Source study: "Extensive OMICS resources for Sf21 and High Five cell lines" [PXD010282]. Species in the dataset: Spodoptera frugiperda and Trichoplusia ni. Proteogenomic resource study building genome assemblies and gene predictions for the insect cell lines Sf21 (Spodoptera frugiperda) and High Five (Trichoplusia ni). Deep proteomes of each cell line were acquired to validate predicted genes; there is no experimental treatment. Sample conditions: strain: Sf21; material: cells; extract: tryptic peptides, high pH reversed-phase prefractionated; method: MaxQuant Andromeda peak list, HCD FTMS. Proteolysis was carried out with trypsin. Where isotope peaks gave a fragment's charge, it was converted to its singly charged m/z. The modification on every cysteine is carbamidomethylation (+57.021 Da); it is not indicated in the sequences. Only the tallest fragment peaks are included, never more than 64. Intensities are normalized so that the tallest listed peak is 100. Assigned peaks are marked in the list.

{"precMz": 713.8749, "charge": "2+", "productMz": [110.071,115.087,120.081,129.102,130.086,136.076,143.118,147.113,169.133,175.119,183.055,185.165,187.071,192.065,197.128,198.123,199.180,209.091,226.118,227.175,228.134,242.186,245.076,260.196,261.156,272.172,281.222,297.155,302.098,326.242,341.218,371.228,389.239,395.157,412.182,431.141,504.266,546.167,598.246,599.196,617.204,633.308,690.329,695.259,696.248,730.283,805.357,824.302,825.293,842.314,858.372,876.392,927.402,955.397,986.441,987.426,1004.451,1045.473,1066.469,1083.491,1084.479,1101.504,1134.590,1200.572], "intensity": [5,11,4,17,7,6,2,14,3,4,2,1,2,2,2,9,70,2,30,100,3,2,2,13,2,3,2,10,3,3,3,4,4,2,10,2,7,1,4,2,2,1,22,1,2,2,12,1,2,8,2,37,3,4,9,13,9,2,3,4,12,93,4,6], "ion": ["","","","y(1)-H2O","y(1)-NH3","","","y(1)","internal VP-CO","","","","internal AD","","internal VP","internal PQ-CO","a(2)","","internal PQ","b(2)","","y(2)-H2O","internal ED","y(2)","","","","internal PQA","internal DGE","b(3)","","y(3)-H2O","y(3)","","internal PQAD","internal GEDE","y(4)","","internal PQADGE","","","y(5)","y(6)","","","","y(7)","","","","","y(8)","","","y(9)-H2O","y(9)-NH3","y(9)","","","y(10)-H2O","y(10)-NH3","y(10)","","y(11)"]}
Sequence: LLVPQADGEDELK, confident, 99%
PTMs: none; Chemical formula: C62H103N15O23; Theoretical neutral mass: 1425.7351 Da; Error: +0.1 ppm; Matched intensity: 85%; Cleavages seen: 11 of 12; Neutral mass: 1425.735 Da; Order taken from the database: none